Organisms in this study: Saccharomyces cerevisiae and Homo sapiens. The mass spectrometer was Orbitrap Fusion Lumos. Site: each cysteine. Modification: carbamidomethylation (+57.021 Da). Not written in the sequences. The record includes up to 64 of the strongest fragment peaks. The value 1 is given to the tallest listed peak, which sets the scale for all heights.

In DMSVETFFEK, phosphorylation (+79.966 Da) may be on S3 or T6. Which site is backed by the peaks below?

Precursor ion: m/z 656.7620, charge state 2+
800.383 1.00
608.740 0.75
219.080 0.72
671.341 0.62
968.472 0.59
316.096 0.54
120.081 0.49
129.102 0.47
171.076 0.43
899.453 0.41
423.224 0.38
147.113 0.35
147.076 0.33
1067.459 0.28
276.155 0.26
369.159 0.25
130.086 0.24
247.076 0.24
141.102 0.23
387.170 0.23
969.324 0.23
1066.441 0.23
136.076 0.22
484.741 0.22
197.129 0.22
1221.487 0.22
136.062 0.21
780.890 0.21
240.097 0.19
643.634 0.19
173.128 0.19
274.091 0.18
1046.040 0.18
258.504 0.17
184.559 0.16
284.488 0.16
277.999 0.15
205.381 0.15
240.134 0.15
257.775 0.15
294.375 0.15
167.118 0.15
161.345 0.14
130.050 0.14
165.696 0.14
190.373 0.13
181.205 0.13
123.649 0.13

S3 accounts for y5 at 671.341, y6 at 800.383 and y7 at 899.453, which T6 cannot do. DMS(+79.97)VETFFEK, modified at S3.

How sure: near certain
Annotation: 120.08 is imm. F, 129.10 is y1-H2O, 130.09 is y1-NH3, 147.11 is y1, 219.08 is a2, 247.08 is b2, 276.16 is y2, 316.10 is b3-H3PO4, 423.22 is y3, 484.74 is y8-H3PO4^2, 671.34 is y5, 800.38 is y6, 899.45 is y7, 968.47 is y8-H3PO4, 1066.44 is y8, 1067.46 is y8+i